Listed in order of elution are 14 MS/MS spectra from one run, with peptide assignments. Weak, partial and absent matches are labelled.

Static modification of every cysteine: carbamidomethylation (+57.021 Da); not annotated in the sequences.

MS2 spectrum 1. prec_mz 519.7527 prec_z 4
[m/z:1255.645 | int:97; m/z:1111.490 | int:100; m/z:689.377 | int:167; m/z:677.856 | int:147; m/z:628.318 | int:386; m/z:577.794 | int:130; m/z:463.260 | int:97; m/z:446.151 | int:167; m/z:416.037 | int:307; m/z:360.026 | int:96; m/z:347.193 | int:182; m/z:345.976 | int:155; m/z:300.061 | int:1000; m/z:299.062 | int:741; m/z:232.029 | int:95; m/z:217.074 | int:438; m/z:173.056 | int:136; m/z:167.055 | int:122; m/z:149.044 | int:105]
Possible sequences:
- DGDSAYLVTN(deam)NHVVKDAEK [45%]
- DGDSAYLVTNN(deam)HVVKDAEK [45%]
The site of the modification is ambiguous.
Marked peaks (top candidate): b(2) at 173.056; y(3) at 347.193; b(5) at 446.151; y(8)(2+) at 463.260; y(10)(2+) at 577.794; y(11)(2+) at 628.318; y(12)(2+) at 677.856; y(6) at 689.377

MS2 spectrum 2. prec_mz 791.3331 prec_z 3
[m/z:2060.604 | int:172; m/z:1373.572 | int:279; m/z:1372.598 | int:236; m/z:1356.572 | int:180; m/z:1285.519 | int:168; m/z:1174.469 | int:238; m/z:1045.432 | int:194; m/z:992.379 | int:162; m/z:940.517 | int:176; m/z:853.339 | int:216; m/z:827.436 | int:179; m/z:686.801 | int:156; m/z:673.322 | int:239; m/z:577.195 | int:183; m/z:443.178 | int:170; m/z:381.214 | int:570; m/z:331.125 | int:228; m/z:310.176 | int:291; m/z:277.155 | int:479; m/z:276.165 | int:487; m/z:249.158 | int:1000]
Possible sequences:
- LYMDSQDFPTEDEQYEAYK [90%]
Marked peaks: a(2) at 249.158; b(2) at 277.155; y(2) at 310.176; int DSQ at 331.125; y(3) at 381.214; int PTED at 443.178; y(5) at 673.322; y(11)(2+) at 686.801; b(7) at 853.339; y(8) at 1045.432; y(11) at 1372.598

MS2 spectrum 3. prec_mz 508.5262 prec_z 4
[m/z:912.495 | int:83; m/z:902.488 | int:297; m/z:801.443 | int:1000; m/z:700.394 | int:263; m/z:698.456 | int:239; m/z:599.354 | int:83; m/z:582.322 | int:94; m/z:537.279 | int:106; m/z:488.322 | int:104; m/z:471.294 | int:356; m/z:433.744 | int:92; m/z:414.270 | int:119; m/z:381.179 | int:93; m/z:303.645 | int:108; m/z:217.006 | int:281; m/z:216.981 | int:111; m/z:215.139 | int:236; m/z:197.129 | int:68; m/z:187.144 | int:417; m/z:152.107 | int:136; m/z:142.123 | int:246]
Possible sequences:
- LTLSDLGRTIKEEAEQAR isolated at M+1 [55%]
- HMHLFSPPADLSPLILSR [15%]
- another sequence or form [30%]
More than one sequence is compatible with the scan.
Marked peaks (top candidate): a(2) at 187.144; b(2)-H2O at 197.129; b(2) at 215.139; y(9)(2+) at 537.279; b(7) at 700.394

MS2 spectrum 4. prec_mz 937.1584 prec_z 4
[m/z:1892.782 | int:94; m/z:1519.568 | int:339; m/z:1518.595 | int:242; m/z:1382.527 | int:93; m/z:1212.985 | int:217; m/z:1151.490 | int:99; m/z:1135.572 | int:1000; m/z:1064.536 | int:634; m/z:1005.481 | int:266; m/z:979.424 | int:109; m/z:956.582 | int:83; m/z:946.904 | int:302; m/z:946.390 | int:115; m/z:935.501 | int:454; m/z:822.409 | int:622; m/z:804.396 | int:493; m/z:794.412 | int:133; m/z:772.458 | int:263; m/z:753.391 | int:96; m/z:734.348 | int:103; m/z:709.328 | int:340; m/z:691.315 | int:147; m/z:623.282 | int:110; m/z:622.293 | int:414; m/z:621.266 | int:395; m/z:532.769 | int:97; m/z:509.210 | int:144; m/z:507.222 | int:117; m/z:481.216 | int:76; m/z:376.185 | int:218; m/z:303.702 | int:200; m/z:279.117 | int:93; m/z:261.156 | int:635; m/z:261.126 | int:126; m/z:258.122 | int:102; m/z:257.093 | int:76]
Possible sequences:
- AANDHLSILEAWSDNDTPYLHDDGDN(deam)MINMDNK [20%]
- AANDHLSILEAWSDN(deam)DTPYLHDDGDNMINMDNK [20%]
- AANDHLSILEAWSDNDTPYLHDDGDNMINMDNK isolated at M+1 [10%]
- another sequence or form [50%]
Marked peaks (top candidate): int AW at 258.122; int PY at 261.126; y(2) at 261.156; y(3) at 376.185; a(5) at 481.216; y(4) at 507.222; b(5) at 509.210; b(10)(2+) at 532.769; y(5) at 621.266; b(6) at 622.293; b(7)-H2O at 691.315; b(7) at 709.328; y(6) at 734.348; a(8) at 794.412; b(8)-H2O at 804.396; b(8) at 822.409; b(9) at 935.501; y(16)(2+) at 946.904; b(10) at 1064.536; b(11) at 1135.572; y(21)(2+) at 1212.985; y(12) at 1382.527; y(13) at 1519.568; y(16) at 1892.782

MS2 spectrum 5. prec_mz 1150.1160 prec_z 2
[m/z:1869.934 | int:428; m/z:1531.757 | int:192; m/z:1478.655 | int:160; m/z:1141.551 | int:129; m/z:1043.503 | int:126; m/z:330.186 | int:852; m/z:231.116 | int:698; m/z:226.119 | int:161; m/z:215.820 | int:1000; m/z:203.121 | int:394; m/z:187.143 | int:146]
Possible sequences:
- MVVVPQLGQAAINQISLEEMK isolated at M+1 [60%]
- another sequence or form [40%]
Marked peaks: a(2) at 203.121; int PQ at 226.119; b(2) at 231.116; b(3) at 330.186; y(14) at 1531.757

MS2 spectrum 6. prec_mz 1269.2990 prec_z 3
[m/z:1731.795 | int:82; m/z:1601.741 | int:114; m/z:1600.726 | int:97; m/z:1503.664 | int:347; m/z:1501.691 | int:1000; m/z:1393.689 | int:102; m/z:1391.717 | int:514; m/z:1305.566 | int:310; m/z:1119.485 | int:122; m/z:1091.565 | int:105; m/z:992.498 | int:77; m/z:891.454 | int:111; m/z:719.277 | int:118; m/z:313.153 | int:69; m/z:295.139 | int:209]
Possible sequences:
- KSATNFEITVSNVPNTISGIMVPVWSDQNGQDDIK isolated at M+1 [30%]
- KSATNFELTVSNVPNTISGIMVPVWSDQNGQDDIK isolated at M+1 [30%]
- another sequence or form [40%]
The sequence fits with Ile and with Leu.
Marked peaks (top candidate): b(8) at 891.454; b(9) at 992.498; b(10) at 1091.565; y(10) at 1119.485; y(11) at 1305.566; b(13) at 1391.717; y(13) at 1501.691; y(15) at 1731.795

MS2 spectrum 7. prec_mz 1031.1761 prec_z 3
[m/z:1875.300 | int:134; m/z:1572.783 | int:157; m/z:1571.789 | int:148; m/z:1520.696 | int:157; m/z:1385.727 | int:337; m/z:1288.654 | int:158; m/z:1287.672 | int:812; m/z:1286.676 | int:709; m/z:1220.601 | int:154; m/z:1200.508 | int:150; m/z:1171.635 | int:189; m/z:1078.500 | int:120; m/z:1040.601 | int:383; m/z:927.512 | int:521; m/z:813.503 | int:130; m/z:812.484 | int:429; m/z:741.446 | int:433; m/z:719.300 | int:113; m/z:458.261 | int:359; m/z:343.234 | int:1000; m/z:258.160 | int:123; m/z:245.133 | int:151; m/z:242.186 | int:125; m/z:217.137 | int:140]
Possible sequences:
- LKNSSAGTGFN(deam)AANGEWVDMIDAGIIDPVK [45%]
- LKN(deam)SSAGTGFNAANGEWVDMIDAGIIDPVK [35%]
- LKNSSAGTGFNAAN(deam)GEWVDMIDAGIIDPVK [5%]
- another sequence or form [15%]
The site of the modification is ambiguous.
Marked peaks (top candidate): int MI-CO at 217.137; b(2) at 242.186; int MI at 245.133; y(3) at 343.234; y(4) at 458.261; y(7) at 741.446; y(8) at 812.484; y(9) at 927.512; y(10) at 1040.601; b(11) at 1078.500; y(11) at 1171.635; b(13) at 1220.601; y(12) at 1286.676; y(12)+i at 1287.672; y(13) at 1385.727; b(16) at 1520.696; y(14) at 1571.789; y(14)+i at 1572.783

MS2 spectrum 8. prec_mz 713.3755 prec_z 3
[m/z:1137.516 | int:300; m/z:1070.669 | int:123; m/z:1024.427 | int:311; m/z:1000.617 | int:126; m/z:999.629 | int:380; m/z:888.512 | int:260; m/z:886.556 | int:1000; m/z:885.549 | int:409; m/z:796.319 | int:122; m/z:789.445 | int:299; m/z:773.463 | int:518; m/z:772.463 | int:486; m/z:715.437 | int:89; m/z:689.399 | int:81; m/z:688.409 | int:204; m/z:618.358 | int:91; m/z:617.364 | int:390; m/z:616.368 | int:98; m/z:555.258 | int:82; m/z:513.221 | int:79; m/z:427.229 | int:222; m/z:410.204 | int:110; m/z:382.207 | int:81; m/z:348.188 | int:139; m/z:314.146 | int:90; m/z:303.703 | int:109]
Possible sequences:
- SN(deam)DNHNIVELLVTAGIVNSK [40%]
- SNDN(deam)HNIVELLVTAGIVNSK [25%]
- SNDNHN(deam)IVELLVTAGIVNSK [20%]
- another sequence or form [15%]
The site of the modification is ambiguous.
Marked peaks (top candidate): y(3) at 348.188; y(6) at 617.364; y(8) at 789.445; b(7) at 796.319; y(9) at 888.512; b(9) at 1024.427; b(10) at 1137.516

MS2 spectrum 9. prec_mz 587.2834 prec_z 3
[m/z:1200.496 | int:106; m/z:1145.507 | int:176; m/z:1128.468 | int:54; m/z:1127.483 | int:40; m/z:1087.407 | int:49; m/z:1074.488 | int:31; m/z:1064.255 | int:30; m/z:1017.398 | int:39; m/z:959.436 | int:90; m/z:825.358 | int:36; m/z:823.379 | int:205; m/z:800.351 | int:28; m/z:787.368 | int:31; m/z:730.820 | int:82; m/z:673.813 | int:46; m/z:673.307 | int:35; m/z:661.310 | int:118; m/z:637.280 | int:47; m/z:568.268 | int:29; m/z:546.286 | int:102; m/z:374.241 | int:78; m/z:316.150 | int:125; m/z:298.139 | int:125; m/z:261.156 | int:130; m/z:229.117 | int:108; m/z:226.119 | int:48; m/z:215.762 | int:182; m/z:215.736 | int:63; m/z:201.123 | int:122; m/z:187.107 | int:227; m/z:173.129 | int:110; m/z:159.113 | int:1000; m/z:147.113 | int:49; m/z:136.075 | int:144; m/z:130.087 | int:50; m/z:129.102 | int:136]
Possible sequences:
- SVIDSIADYLDGDLNK with a sodium ion in place of a proton (+21.982 Da) (unlocalised) [90%]
Marked peaks: y(1)-H2O at 129.102; y(1)-NH3 at 130.087; Y immonium at 136.075; y(1) at 147.113; a(2) at 159.113; int SI-CO at 173.129; b(2) at 187.107; int SI at 201.123; int ID at 229.117; y(2) at 261.156; int IDS-H2O at 298.139; int IDS at 316.150; y(3) at 374.241; y(5) at 546.286; y(6) at 661.310; y(12)(2+) at 673.307; y(12)(2+)+i at 673.813; y(13)(2+) at 730.820; y(14)(2+) at 787.368; b(8) at 823.379; y(9) at 1074.488; y(10)-H2O at 1127.483; y(10)-NH3 at 1128.468; y(10) at 1145.507

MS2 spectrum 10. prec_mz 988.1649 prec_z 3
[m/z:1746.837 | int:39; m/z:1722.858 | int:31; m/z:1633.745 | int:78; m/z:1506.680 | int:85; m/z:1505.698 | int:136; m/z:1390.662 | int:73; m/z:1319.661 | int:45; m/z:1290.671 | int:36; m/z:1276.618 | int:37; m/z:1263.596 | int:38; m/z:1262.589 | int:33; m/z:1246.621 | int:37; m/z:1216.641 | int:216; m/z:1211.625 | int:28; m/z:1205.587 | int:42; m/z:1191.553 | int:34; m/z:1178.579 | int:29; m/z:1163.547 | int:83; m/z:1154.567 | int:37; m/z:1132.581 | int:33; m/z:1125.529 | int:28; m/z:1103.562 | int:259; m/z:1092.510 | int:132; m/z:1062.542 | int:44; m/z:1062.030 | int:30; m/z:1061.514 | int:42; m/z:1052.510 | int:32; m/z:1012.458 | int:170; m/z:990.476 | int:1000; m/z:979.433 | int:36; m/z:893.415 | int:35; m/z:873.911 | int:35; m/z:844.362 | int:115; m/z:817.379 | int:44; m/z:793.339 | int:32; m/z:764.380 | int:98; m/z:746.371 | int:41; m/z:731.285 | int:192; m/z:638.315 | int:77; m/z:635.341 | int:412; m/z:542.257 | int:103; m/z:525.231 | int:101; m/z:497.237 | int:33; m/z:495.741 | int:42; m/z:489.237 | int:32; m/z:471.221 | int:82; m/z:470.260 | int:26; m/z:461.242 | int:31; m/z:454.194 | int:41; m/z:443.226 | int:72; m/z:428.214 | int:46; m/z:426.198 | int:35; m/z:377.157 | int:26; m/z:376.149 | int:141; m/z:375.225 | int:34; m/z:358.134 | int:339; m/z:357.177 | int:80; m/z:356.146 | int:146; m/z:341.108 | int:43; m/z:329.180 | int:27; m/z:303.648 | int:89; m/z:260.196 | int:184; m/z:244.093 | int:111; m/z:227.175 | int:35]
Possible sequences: not identified

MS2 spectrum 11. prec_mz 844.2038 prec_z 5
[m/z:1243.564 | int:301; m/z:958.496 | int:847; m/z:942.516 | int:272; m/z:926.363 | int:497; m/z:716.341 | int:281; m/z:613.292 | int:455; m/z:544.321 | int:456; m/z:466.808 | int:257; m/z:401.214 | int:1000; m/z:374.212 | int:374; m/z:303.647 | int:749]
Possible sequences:
- AWHDDSDVVGTITYTMIGDPSHVLSQGFEVLGEDGLAQR isolated at M+1 [55%]
- another sequence or form [45%]
Marked peaks: y(3) at 374.212; y(5) at 544.321; b(8) at 926.363; y(9) at 958.496

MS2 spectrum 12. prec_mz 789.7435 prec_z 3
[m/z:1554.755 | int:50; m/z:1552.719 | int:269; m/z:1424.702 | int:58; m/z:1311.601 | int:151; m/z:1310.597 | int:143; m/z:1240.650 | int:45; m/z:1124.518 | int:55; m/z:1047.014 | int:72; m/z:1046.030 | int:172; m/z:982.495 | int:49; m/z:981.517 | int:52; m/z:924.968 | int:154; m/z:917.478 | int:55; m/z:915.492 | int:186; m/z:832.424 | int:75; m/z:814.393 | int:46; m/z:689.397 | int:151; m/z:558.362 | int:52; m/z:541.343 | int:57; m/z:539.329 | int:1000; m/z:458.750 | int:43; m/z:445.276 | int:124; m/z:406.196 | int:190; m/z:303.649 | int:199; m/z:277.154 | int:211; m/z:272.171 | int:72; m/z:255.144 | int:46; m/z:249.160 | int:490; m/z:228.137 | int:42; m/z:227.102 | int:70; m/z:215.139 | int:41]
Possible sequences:
- YIEIWNIVLSQFNADPAVPR + a sodium ion in place of a proton (+21.982 Da) (site open) [40%]
- another sequence or form [60%]
Marked peaks: a(2) at 249.160; y(2)-NH3 at 255.144; y(2) at 272.171; b(2) at 277.154; b(3) at 406.196; y(5) at 539.329; y(16)(2+) at 924.968; y(17)(2+) at 981.517; y(18)(2+) at 1046.030

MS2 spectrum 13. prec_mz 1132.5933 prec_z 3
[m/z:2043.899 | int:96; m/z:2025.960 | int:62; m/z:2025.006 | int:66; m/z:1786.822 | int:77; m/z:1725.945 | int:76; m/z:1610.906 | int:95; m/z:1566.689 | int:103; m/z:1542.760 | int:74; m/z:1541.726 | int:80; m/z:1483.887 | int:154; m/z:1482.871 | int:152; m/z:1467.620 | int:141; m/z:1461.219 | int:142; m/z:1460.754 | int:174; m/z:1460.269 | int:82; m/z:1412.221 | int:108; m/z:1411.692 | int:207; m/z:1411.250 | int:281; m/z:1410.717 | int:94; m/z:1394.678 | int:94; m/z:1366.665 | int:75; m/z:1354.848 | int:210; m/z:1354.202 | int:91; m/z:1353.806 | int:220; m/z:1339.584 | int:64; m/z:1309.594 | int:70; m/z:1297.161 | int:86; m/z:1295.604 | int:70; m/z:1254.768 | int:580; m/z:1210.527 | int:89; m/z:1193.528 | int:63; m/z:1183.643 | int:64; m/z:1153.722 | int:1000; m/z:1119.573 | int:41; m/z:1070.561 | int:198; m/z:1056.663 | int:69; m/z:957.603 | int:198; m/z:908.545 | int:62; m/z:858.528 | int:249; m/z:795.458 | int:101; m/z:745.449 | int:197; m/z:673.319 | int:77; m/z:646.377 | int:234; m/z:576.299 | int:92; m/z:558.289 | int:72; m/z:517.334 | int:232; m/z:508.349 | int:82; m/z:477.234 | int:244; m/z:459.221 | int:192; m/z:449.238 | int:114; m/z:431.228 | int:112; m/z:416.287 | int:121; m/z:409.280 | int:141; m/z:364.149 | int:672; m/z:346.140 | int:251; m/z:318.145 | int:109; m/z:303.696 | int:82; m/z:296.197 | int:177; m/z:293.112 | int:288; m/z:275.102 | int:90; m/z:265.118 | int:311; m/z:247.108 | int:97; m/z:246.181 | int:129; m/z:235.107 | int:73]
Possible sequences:
- EYALVNLDQLNVFEDGAEVTPVVLVETGIVK and a sodium ion in place of a proton (+21.982 Da), position not fixed by the fragments [90%]
Marked peaks: int YA at 235.107; y(2) at 246.181; a(2) at 265.118; b(2)-H2O at 275.102; b(2) at 293.112; int PVV at 296.197; b(3)-H2O at 346.140; b(3) at 364.149; int PVVL at 409.280; y(4) at 416.287; a(4) at 449.238; b(4)-H2O at 459.221; b(4) at 477.234; int PVVLV at 508.349; y(5) at 517.334; b(5)-H2O at 558.289; b(5) at 576.299; y(6) at 646.377; b(6)-NH3 at 673.319; y(7) at 745.449; y(8) at 858.528; y(9) at 957.603; y(10) at 1056.663; y(11) at 1153.722; y(12) at 1254.768; b(11) at 1295.604; y(24)(2+) at 1297.161; b(12) at 1394.678; y(26)(2+) at 1410.717; y(27)(2+) at 1460.269; y(14) at 1482.871; y(14)+i at 1483.887; y(17) at 1725.945

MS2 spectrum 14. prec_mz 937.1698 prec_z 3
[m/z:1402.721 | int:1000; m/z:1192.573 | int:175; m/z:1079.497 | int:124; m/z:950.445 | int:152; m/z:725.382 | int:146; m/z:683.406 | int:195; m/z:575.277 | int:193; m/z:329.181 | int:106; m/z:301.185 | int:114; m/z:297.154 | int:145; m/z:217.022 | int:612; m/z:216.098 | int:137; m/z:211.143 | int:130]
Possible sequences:
- SAGLIQISDPAQLLPIIQ(deam)EVFANNEK [85%]
- another sequence or form [15%]
Marked peaks: int LP at 211.143; b(3) at 216.098; int PAQ at 297.154; a(4) at 301.185; b(4) at 329.181; y(5) at 575.277; b(7) at 683.406; y(8) at 950.445; y(9) at 1079.497; y(10) at 1192.573; y(12) at 1402.721

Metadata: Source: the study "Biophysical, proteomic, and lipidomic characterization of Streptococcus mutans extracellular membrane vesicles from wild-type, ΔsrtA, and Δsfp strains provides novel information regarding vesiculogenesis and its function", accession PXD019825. This sample is of Streptococcus mutans serotype C origin. Recorded for this sample: material: cytoplasmic membrane; medium: Terleckyj defined medium; genotype: sfp deletion. The sample was digested using trypsin. The measurements were made on Q Exactive HF.